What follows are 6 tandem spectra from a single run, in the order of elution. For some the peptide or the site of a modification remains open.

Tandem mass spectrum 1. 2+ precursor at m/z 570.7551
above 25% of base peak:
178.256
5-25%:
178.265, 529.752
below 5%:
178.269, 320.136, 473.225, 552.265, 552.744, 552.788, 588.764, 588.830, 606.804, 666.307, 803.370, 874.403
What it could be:
1) EHAHNM(+15.99)RVM	65%
2) EHAHNMRVM(+15.99)	20%
Same sequence; the site is what is uncertain.
Peak assignments, taking the likeliest candidate: 552.265: y_4 | 666.307: y_5 | 803.370: y_6 | 874.403: y_7 | 320.136: b_3-H2O

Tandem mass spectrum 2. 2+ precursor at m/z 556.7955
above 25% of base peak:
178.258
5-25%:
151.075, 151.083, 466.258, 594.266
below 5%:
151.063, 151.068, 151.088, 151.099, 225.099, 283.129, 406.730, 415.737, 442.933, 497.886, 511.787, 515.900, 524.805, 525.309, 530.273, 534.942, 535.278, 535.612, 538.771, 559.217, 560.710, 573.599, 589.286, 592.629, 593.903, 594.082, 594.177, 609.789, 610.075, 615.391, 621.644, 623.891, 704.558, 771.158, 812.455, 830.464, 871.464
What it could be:
1) SHQHVKITY	90%
Peak assignments: 283.129: y_2 | 225.099: b_2 | 589.286: b_5 | 830.464: b_7 | 415.737: b_7 2+ | 466.258: b_8 2+ | 871.464: y_7-NH3 | 812.455: b_7-H2O | 406.730: b_7-H2O 2+

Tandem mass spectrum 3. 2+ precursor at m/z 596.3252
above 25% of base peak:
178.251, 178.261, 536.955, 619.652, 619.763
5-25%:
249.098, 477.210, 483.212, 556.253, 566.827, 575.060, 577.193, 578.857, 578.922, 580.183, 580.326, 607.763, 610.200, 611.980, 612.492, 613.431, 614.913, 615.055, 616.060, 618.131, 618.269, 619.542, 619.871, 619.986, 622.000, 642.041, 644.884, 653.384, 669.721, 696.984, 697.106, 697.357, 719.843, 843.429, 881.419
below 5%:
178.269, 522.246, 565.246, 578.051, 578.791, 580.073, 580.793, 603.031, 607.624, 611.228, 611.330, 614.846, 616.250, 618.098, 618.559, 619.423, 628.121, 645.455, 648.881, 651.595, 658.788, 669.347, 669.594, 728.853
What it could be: unassigned

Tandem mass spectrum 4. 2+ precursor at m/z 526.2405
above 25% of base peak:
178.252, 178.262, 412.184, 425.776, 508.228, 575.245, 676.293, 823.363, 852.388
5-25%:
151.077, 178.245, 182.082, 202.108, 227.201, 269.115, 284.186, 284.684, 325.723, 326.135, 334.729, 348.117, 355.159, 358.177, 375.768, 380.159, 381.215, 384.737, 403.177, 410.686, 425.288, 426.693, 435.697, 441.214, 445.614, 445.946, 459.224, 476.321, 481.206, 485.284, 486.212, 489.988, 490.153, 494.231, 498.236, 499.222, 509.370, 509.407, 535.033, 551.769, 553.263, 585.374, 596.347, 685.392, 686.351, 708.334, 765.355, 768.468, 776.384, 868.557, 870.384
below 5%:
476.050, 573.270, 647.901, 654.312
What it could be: no peptide assigned

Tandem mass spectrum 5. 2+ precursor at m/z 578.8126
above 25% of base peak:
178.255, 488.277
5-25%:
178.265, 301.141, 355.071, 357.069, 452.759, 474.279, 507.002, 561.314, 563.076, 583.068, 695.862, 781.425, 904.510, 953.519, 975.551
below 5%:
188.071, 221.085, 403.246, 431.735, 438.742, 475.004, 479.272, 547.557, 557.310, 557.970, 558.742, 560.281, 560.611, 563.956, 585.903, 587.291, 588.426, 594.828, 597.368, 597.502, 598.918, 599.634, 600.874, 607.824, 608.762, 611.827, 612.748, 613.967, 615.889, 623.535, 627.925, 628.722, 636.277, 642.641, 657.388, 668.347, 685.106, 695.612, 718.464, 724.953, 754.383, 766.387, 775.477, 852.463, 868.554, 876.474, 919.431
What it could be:
1) FVRIGAM(+15.99)LAY	30%
Peak assignments: 754.383: y_7 | 403.246: b_3 | 904.510: b_8 | 452.759: b_8 2+ | 975.551: b_9 | 488.277: b_9 2+ | 479.272: b_9-H2O 2+

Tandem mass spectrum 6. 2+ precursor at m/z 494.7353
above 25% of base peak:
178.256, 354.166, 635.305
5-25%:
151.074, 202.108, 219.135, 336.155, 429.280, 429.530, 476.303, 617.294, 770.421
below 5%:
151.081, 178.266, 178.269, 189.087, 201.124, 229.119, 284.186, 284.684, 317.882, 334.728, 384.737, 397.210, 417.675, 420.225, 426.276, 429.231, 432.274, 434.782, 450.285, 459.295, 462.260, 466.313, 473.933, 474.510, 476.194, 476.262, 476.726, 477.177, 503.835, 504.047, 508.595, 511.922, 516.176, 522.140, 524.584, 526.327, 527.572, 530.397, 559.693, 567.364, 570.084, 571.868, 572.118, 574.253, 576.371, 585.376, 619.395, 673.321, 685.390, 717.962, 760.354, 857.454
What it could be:
1) DISVGYSTF	99%
Peak assignments: 354.166: y_3 | 574.253: y_5 | 673.321: y_6 | 760.354: y_7 | 229.119: b_2 | 635.305: b_6 | 336.155: y_3-H2O | 397.210: b_4-H2O | 617.294: b_6-H2O | 201.124: a_2

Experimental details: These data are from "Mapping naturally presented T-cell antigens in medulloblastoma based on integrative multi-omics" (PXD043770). Species: Homo sapiens. The sample: material: brain tumor tissue; clinical group: medulloblastoma; extract: HLA class I immunoprecipitation (W6/32). No protease was used to prepare these peptides. Data were collected with CID fragmentation on Orbitrap Fusion Lumos.